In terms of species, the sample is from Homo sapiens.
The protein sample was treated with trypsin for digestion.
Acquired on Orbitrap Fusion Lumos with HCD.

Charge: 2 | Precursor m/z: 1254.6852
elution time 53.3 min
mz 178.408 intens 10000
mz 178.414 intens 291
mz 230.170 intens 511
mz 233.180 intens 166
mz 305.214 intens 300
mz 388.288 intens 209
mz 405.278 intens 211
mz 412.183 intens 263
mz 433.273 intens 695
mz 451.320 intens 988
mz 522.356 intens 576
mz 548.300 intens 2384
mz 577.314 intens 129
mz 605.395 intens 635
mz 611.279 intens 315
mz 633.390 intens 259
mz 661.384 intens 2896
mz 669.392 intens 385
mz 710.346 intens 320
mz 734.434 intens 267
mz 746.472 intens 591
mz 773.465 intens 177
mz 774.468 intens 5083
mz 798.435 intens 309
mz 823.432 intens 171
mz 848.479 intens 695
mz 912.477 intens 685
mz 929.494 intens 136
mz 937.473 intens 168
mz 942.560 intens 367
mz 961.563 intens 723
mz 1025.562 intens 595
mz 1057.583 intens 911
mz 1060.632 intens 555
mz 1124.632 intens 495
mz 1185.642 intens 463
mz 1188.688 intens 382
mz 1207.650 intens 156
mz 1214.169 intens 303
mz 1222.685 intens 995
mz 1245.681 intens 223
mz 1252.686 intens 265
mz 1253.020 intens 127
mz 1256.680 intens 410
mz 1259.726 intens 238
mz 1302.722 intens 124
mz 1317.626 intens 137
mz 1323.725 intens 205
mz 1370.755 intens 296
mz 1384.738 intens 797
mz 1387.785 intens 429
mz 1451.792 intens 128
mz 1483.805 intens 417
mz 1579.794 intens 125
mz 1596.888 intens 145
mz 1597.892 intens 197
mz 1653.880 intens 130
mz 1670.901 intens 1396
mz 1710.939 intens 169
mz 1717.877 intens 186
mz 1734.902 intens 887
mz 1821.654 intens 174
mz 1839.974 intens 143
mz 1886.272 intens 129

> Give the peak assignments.
ion	m/z
y1 +K[+304.2071]	451.320
y2 +A	522.356
y3 +M[+15.9949]	669.392
y4 +E	798.435
y5 +N	912.477
y6 +L	1025.562
y7 +V	1124.632
y8 +Q	1252.686
y9 +A	1323.725
y10 +Q	1451.792
y13 +PAD	1734.902
b1 +[+304.2071]-Q	433.273
b2 +D	548.300
b3 +L	661.384
b4 +L	774.468
b6 +PA	942.560
b7 +D	1057.583
b8 +Q	1185.642
b9 +A	1256.680
b10 +Q	1384.738
b11 +V	1483.805
b12 +L	1596.888
b13 +N	1710.939
b14 +E	1839.974
y3-CH4SO	605.395
y4-CH4SO	734.434
y5-CH4SO	848.479
y6-CH4SO	961.563
y7-CH4SO	1060.632
y8-CH4SO	1188.688
y9-CH4SO	1259.726
y10-CH4SO	1387.785
y13-CH4SO	1670.901
y13-NH3	1717.877
a1	405.278
a3	633.390
a4	746.472
precursor-CH4SO(2+)	1222.685
precursor-H2O(2+)	1245.681
int(PADQ)	412.183
int(PADQAQ)	611.279
cleaved tag	305.214
b12 M+1	1597.892

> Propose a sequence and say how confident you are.
[+304.2071]-QDLLPADQAQVLNEM[+15.9949]AK[+304.2071]
Assignment confidence: 99%
Other candidates: none

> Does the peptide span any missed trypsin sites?
None.

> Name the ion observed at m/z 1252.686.
The ion at m/z 1252.686 is y8, corresponding to the last 8 residues (QVLNEMAK), charge 1+.